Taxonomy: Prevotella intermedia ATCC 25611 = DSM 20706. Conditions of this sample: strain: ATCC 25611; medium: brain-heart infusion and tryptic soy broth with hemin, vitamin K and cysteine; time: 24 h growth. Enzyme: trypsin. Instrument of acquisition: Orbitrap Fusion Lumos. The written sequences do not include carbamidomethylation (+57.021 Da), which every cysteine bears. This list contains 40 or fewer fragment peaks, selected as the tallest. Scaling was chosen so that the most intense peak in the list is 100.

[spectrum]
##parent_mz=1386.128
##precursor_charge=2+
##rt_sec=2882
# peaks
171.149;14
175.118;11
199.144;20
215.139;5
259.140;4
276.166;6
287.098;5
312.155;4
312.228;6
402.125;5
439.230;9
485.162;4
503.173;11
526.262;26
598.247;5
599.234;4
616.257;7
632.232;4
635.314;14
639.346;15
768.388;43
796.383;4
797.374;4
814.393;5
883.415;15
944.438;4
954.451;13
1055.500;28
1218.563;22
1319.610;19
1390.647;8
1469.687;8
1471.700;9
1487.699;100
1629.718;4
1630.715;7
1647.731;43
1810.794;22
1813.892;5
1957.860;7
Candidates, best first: unknown
Measured neutral mass: 2770.241 Da